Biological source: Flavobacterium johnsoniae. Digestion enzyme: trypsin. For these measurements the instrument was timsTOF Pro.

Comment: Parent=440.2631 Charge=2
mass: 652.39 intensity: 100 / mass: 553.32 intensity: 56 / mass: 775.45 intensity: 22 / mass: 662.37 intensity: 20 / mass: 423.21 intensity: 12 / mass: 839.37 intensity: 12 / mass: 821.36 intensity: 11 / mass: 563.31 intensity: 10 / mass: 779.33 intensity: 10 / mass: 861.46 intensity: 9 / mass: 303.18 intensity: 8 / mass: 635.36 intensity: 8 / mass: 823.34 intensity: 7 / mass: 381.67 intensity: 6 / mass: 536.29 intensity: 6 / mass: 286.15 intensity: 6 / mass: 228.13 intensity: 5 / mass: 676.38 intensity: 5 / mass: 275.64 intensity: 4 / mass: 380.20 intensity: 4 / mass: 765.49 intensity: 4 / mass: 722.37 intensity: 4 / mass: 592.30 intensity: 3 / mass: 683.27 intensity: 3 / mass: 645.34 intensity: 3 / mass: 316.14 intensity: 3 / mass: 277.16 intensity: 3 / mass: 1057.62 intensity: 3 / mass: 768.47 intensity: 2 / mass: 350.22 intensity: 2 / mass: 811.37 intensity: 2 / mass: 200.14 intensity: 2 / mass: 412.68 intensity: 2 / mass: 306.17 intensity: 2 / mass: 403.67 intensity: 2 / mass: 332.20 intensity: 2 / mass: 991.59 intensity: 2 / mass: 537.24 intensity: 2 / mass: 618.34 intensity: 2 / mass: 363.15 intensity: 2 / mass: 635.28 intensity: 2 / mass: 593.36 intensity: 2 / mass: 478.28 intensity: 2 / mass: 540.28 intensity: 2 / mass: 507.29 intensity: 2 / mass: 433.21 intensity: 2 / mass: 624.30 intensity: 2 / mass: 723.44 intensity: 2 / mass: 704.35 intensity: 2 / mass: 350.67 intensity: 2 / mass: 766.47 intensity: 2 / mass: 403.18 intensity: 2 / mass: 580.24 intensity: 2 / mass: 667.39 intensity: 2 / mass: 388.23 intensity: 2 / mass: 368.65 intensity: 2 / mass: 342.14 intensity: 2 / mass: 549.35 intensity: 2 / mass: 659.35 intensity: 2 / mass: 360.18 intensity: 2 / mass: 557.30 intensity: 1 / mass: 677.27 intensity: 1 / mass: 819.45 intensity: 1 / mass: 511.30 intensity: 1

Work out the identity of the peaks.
{"y2 +QR": 303.18, "y4 +LH": 553.32, "y4^2": 277.16, "y5 +V": 652.39, "y6 +I": 765.49, "b2 +NI": 228.13, "y3-17": 423.21, "y4-17": 536.29, "y5-17": 635.36, "a2": 200.14, "int VLH": 350.22, "int VLHQ": 478.28}

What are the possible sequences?
NIVLHQR (98%)

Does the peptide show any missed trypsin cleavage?
No, none.

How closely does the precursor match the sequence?
Computed m/z 440.2616, giving +3.4 ppm error.

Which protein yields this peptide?
ATP-binding protein (Fjoh_3012, A5FFI7), residues 562 to 568.

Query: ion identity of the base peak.
Peak m/z 652.39 -> y5: the last 5 residues (VLHQR), charge 1+.